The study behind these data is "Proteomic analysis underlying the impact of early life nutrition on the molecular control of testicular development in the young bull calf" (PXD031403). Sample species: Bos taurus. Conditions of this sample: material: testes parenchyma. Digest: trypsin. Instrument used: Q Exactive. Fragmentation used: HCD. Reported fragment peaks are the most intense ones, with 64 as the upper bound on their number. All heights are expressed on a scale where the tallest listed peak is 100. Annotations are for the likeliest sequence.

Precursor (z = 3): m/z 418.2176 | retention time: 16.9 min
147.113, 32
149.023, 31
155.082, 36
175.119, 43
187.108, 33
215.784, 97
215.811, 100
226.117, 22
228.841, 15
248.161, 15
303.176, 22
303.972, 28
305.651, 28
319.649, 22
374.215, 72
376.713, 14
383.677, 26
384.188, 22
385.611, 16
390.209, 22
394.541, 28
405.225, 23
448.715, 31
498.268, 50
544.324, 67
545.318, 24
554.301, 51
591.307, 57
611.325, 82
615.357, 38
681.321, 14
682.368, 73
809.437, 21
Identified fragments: 175.119 = y1 +R, 303.176 = y3 +GA, 374.215 = y4 +A, 544.324 = y6 +GL, 615.357 = y7 +A, 376.713 = y8++ +H, 809.437 = y9 +G, 405.225 = y9++, 498.268 = y10++ +K[+58.0055], 591.307 = y12++ +GE, 394.541 = y12+++, 319.649 = b6++, 383.677 = b8++ +AG
Assignment: AGEK[+58.0055]GHAGLAGAR, probability 75%